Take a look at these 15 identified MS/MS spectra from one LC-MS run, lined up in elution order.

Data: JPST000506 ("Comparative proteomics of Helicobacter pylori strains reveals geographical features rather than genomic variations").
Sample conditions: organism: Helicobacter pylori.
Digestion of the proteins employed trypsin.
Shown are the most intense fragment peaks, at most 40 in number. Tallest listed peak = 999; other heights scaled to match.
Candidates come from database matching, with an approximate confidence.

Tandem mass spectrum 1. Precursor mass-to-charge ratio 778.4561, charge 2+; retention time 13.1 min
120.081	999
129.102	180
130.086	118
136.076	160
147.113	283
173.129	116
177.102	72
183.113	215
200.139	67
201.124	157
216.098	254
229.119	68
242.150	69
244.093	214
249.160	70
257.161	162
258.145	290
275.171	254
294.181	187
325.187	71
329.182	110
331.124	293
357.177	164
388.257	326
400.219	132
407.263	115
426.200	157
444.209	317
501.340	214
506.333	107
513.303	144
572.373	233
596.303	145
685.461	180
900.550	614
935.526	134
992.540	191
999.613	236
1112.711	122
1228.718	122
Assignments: y1 +K (147.113); y2 +Q (275.171); y3 +I (388.257); y4 +L (501.340); y5 +A (572.373); y6 +I (685.461); y7++ +Q (407.263); y8 +S (900.550); y9 +V (999.613); y10 +L (1112.711); b2 +LS (201.124); b3 +Q (329.182); b4 +D (444.209); y1-H2O (129.102); y1-NH3 (130.086); y2-H2O (257.161); y2-NH3 (258.145); b2-H2O (183.113); b4-H2O (426.200); a2 (173.129); int(SQ) (216.098); int(DL) (229.119); int(QI) (242.150); int(QD) (244.093); int(SQD) (331.124); int(QDL) (357.177); int(SQIA) (400.219)
Suggested sequence: LSQDLVSQIALIQK (near certain, 99%)
Modified residues: none
Error: -0.3 ppm

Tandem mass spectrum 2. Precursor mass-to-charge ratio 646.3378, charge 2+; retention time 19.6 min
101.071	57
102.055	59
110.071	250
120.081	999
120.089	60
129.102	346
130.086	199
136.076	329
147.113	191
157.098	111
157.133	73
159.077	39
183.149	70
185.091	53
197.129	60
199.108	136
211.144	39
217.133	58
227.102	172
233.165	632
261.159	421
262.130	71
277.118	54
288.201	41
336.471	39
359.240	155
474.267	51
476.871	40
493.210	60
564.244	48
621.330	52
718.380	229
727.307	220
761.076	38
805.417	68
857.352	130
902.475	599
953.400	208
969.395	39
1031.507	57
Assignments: y2 +LR (288.201); y3 +A (359.240); y4 +D (474.267); y5 +F (621.330); y6 +P (718.380); y7 +S (805.417); y8 +P (902.475); y9 +E (1031.507); b2 +LF (261.159); a2 (233.165); int(PS-CO) (157.098); int(PS) (185.091); int(EP-CO) (199.108); int(EP) (227.102); int(FE) (277.118); immonium E (102.055); immonium F (120.081)
Suggested sequence: LFEPSPFDALR (near certain, 99%)
Modified residues: none
Error: +0.2 ppm
Species: Helicobacter pylori

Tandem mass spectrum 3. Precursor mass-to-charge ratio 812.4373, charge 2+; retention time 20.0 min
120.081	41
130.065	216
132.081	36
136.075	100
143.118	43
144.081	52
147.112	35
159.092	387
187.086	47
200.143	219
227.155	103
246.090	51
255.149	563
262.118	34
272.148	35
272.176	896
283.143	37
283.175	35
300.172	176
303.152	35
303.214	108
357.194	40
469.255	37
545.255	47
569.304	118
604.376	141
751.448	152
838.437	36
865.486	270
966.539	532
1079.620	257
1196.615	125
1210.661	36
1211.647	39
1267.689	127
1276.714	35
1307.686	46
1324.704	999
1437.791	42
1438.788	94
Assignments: y1 +K (147.112); y2 +R (303.214); y5 +STI (604.376); y6 +F (751.448); y7 +N (865.486); y8 +T (966.539); y9 +L (1079.620); y10 +M (1210.661); y11 +G (1267.689); y12 +G (1324.704); y13 +L (1437.791); b2 +WL (300.172); b3 +G (357.194); b5 +GM (545.255); y12-NH3 (1307.686); a2 (272.176); int(GGM) (246.090); int(NF) (262.118); immonium F (120.081); immonium W (159.092); y10 M+1 (1211.647)
Suggested sequence: WLGGMLTNFSTIRK (near certain, 99%)
Modified residues: none
Error: -0.1 ppm
Species: Helicobacter pylori

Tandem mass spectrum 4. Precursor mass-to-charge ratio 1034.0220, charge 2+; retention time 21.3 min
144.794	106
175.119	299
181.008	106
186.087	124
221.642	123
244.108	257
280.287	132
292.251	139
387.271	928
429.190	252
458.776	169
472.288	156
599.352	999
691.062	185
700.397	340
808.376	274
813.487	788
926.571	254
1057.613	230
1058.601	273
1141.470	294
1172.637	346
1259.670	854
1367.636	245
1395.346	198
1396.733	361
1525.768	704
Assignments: y1 +R (175.119); y3 +LV (387.271); y5 +PD (599.352); y6 +T (700.397); y7 +L (813.487); y8 +I (926.571); y9 +M (1057.613); y10 +D (1172.637); y11 +S (1259.670); y12 +H (1396.733); y13 +E (1525.768); b2 +GW (244.108); b4 +QG (429.190); b7 +IEH (808.376); b10 +SDM (1141.470); b12 +IL (1367.636); int(QG) (186.087); y9 M+1 (1058.601)
Suggested sequence: GWQGIEHSDMILTPDLVR (near certain, 99%)
Modified residues: none
Error: +1.9 ppm
Species: Helicobacter pylori

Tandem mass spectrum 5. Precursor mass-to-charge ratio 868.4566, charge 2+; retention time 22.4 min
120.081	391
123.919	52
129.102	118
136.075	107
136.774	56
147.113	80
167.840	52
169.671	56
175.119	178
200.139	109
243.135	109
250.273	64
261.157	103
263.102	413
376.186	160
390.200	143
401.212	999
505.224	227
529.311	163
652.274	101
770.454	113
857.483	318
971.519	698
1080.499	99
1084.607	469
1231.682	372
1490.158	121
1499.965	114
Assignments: y1 +R (175.119); y3 +PE (401.212); y4 +K (529.311); y6 +QI (770.454); y7 +S (857.483); y8 +N (971.519); y9 +L (1084.607); y10 +F (1231.682); b2 +FD (263.102); b3 +L (376.186); b4 +E (505.224); int(LE) (243.135); int(FL) (261.157); int(LEF) (390.200); immonium F (120.081)
Suggested sequence: FDLEFLNSQIKPER (near certain, 99%)
Modified residues: none
Error: +2.6 ppm
Species: Helicobacter pylori

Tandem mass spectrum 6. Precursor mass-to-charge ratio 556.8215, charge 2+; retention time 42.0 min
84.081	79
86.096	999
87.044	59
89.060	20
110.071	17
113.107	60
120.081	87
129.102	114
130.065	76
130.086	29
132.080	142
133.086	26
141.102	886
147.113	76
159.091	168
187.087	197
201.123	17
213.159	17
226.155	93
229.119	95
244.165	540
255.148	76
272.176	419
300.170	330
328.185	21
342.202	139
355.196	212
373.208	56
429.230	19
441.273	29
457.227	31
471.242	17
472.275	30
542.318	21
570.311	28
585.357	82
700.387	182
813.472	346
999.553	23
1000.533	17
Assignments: y1 +K (147.113); y2 +P (244.165); y3 +E (373.208); y4 +V (472.275); y5 +L (585.357); y6 +D (700.387); y7 +L (813.472); y8 +W (999.553); b2 +LW (300.170); y1-H2O (129.102); y1-NH3 (130.086); y2-H2O (226.155); y3-H2O (355.196); a2 (272.176); int(LD-CO) (201.123); int(LV) (213.159); int(LD) (229.119); int(DLV) (328.185); int(LDL) (342.202); int(LDLV) (441.273); int(DLVE) (457.227); immonium K-NH3 (84.081); immonium L/I (86.096); immonium W (159.091)
Suggested sequence: LWLDLVEPK (near certain, 99%)
Modified residues: none
Error: +0.6 ppm
Species: Helicobacter pylori

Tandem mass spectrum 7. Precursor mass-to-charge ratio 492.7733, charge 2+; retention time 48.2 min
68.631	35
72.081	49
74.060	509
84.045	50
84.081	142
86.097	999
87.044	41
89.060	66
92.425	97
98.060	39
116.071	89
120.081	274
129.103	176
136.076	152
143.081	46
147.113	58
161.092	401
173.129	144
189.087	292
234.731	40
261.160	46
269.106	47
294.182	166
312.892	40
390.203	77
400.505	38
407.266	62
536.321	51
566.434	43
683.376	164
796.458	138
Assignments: y1 +K (147.113); y2 +F (294.182); y3 +I (407.266); y5 +FE (683.376); y6 +L (796.458); b2 +TS (189.087); y1-H2O (129.103); a1 (74.060); a2 (161.092); int(LF) (261.160); int(LFE) (390.203); immonium E-H2O (84.045); immonium K-NH3 (84.081); immonium L/I (86.097); immonium F (120.081)
Suggested sequence: TSLFEIFK (near certain, 99%)
Modified residues: none
Error: -0.7 ppm

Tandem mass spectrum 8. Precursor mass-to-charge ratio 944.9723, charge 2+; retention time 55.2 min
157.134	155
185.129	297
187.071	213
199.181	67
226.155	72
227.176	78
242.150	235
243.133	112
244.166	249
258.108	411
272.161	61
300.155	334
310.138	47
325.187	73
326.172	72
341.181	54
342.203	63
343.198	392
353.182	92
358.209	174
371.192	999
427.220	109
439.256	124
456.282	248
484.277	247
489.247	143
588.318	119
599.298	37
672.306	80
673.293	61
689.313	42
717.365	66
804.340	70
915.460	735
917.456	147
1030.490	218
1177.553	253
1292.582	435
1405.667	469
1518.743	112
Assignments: y2 +PK (244.166); y3 +N (358.209); y4 +M (489.247); y5 +V (588.318); y6 +E (717.365); y12 (1405.667); y13 +I (1518.743); b2 +IA (185.129); b3 +G (242.150); b4 +E (371.192); b5 +I (484.277); y2-H2O (226.155); y3-NH3 (341.181); b4-H2O (353.182); a2 (157.134); a4 (343.198); a5 (456.282); int(GE) (187.071); int(EI) (243.133); int(AGE) (258.108); int(GEI) (300.155); int(DPI) (326.172); int(IEV) (342.203); int(PIEV) (439.256)
Suggested sequence: IAGEITDFDPIEVMNPK (near certain, 99%)
Modified residues: none
Error: +0.7 ppm
Species: Helicobacter pylori

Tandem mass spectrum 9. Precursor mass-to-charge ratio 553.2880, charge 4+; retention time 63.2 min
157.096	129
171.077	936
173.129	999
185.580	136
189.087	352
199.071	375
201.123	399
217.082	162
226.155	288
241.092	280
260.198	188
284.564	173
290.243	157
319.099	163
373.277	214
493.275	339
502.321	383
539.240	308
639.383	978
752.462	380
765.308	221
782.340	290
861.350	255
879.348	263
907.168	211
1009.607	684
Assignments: y2 +LK (260.198); y3 +L (373.277); y4 +E (502.321); y5 +H (639.383); y6 +L (752.462); y9 +GSL (1009.607); b2 +ES (217.082); b2-H2O (199.071); b5-H2O (539.240); b7-H2O (782.340); a2 (189.087); int(VG) (157.096); int(TV-CO) (173.129); int(TV) (201.123); int(PK) (226.155); int(LLHE) (493.275)
Suggested sequence: ESPKDENNSTVGSLLHELLK (very likely, 90%)
Modified residues: none
Error: +0.1 ppm

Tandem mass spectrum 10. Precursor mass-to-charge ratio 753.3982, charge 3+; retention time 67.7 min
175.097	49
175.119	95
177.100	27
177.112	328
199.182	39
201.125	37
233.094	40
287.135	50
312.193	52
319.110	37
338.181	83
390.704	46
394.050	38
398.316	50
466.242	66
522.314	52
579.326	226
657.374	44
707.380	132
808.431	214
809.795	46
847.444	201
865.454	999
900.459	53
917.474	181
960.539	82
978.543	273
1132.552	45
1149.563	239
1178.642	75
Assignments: y1 +R (175.119); y2 +Y (338.181); y3 +Q (466.242); y4 +L (579.326); y5 +Q (707.380); y6 +T (808.431); y7 +G (865.454); y8 +L (978.543); y10 +SL (1178.642); b3 +IPT (312.193); b8 (917.474); y7-H2O (847.444); b10-H2O (1149.563); int(SL) (201.125); int(GTQ) (287.135)
Suggested sequence: IPTINTNYYSLLGTQLQYR (near certain, 99%)
Modified residues: none
Error: -0.7 ppm

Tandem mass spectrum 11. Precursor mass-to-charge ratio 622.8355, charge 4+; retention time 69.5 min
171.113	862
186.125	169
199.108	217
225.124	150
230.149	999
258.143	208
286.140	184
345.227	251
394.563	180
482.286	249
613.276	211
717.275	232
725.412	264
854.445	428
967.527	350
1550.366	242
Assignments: y3 +LGR (345.227); y4 +H (482.286); y7 +GSV (725.412); y8 +E (854.445); y9 +L (967.527); b2 +GI (171.113); int(GK) (186.125); int(PT) (199.108)
Suggested sequence: GIYPTETFVNLTGKLEGSVHLGR (very likely, 90%)
Modified residues: none
Error: +0.3 ppm

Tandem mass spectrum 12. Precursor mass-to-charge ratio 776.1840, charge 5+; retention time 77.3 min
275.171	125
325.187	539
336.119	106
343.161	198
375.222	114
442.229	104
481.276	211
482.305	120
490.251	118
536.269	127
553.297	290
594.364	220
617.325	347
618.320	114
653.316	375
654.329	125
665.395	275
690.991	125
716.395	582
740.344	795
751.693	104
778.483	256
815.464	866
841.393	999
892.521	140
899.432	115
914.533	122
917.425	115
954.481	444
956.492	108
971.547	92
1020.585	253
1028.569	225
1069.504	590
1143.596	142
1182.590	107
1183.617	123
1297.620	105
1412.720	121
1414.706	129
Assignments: y3 +DLK (375.222); y4 +D (490.251); y5 +Y (653.316); y6 +S (740.344); y7 +T (841.393); y8 +L (954.481); y9 +D (1069.504); y10 +L (1182.590); b16++ (917.425); int(PLN) (325.187); int(NLD) (343.161); int(PLNLD) (553.297); y5 M+1 (654.329)
Suggested sequence: RENEDRLSDFDAIASNHVSITPLNLDLTSYDDLK (very likely, 90%)
Modified residues: none
Error: +0.6 ppm
Species: Helicobacter pylori

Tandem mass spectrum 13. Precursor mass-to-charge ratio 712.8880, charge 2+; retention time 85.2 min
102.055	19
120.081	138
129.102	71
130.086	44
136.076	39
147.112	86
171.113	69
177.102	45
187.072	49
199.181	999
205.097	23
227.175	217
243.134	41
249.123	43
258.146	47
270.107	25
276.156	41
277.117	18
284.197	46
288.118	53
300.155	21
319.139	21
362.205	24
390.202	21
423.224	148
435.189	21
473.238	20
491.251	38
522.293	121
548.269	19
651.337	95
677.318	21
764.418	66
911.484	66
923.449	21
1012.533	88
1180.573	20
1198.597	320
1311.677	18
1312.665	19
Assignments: y1 +K (147.112); y2 +E (276.156); y3 +F (423.224); y4 +V (522.293); y5 +E (651.337); y6 +I (764.418); y7 +F (911.484); y8 +T (1012.533); y10 +GE (1198.597); y11 +I (1311.677); b2 +II (227.175); b3 +G (284.197); y1-H2O (129.102); y1-NH3 (130.086); y2-H2O (258.146); a2 (199.181); int(IG) (171.113); int(GE) (187.072); int(IE) (243.134); int(TF) (249.123); int(GET-H2O) (270.107); int(FE) (277.117); int(GET) (288.118); int(IGE) (300.155); int(TFI) (362.205); int(FIE) (390.202); int(GETF) (435.189); int(ETFI) (491.251); immonium E (102.055); immonium F (120.081); y11 M+1 (1312.665)
Suggested sequence: IIGETFIEVFEK (near certain, 99%)
Modified residues: none
Error: +1.1 ppm
Species: Helicobacter pylori

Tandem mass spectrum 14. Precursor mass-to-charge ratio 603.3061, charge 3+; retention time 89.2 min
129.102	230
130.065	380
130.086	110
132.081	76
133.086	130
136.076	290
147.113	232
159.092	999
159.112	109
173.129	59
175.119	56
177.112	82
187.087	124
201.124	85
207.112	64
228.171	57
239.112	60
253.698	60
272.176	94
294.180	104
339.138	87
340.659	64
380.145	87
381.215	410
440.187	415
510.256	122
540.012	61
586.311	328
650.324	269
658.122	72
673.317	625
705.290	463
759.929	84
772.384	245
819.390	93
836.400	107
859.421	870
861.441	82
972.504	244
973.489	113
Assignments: y1 +K (147.113); y2 +F (294.180); y3 +S (381.215); y4 +E (510.256); y5 +Y (673.317); y6 +V (772.384); y7 +S (859.421); y8 +L (972.504); b3 +SNH (339.138); b4 +T (440.187); b6 +PL (650.324); b7 +W (836.400); y1-H2O (129.102); y1-NH3 (130.086); int(LS-CO) (173.129); int(LS) (201.124); int(HT) (239.112); int(YES) (380.145); immonium Y (136.076); immonium W (159.092)
Suggested sequence: SNHTPLWLSVYESFK (near certain, 99%)
Modified residues: none
Error: +1.3 ppm
Species: Helicobacter pylori

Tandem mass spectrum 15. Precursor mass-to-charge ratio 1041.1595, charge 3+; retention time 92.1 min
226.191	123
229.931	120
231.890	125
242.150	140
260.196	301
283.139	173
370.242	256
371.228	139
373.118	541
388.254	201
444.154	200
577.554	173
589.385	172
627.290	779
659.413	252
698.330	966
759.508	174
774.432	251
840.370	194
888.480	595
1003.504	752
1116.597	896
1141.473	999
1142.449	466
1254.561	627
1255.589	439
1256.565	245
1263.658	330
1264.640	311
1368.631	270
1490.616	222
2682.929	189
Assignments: y2 +IK (260.196); y3 +Q (388.254); y6 +SAL (659.413); y7 +D (774.432); y8 +N (888.480); y9 +D (1003.504); y10 +L (1116.597); y11 +F (1263.658); b3 +APN (283.139); b6 +AC[+57.0215]I (627.290); b7 +A (698.330); b11 (1141.473); b12 +L (1254.561); y3-H2O (370.242); y3-NH3 (371.228); int(LQ) (242.150); int(PC[+57.0215]D) (373.118); int(APC[+57.0215]D) (444.154)
Suggested sequence: APNAC[+57.0215]IAPC[+57.0215]DALITEC[+57.0215]TFLDNDSALQIK (very likely, 90%)
Modified residues: carbamidomethylation on C5, carbamidomethylation on C9 and carbamidomethylation on C16
Error: +0.0 ppm
Species: Helicobacter pylori